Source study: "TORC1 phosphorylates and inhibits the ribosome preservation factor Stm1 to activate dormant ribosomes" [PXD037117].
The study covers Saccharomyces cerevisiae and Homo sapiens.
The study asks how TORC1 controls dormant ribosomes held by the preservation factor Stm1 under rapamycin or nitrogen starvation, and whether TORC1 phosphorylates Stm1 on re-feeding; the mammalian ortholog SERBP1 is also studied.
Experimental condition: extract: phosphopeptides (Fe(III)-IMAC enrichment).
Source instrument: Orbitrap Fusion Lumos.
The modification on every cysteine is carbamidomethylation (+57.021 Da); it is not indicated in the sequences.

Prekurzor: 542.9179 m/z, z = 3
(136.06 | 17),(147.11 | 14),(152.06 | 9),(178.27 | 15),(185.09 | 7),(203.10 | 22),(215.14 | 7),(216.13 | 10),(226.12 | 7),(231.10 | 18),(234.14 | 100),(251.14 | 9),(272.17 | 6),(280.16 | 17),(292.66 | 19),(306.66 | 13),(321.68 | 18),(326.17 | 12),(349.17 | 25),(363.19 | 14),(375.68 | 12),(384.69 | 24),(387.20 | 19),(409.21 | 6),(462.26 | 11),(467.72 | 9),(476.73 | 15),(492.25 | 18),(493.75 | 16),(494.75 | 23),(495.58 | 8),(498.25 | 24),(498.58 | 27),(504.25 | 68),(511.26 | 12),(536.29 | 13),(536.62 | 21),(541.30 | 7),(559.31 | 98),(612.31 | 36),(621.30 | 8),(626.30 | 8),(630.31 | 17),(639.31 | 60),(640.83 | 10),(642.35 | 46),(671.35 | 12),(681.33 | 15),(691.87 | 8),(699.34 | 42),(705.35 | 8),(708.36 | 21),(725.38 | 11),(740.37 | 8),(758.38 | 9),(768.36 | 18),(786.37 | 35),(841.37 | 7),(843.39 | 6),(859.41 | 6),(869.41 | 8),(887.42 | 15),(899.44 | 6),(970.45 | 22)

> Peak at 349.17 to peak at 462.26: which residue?
Observed difference: 113.09. Matching residue: leucine or isoleucine (L/I). Residue mass: 113.08.

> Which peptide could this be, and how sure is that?
1. TERPQSSTT[Phospho]PIDSK | 99%

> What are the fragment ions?
y1 at 147.11; a2 at 203.10; y2-H2O at 216.13; internal-PQ at 226.12; b2 at 231.10; y2 at 234.14; y5(2+) at 280.16; b5(2+) at 306.66; y6-H3PO4(2+) at 321.68; internal-PID at 326.17; y3 at 349.17; b7-H2O(2+) at 384.69; b3 at 387.20; y4 at 462.26; internal-ERPQ at 511.26; y5-H2O at 541.30; y5 at 559.31; b5 at 612.31; y6-H3PO4 at 642.35; a6 at 671.35; b6-H2O at 681.33; b6 at 699.34; a7 at 758.38; b7-H2O at 768.36; b7 at 786.37; y7 at 841.37; a8 at 859.41; b8-H2O at 869.41; b8 at 887.42; b9-H3PO4 at 970.45

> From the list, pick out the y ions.
y1, y2, y3, y4, y5 and y7.

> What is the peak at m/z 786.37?
Assignment for m/z 786.37: b7, i.e. the first 7 residues (TERPQSS), charge 1+.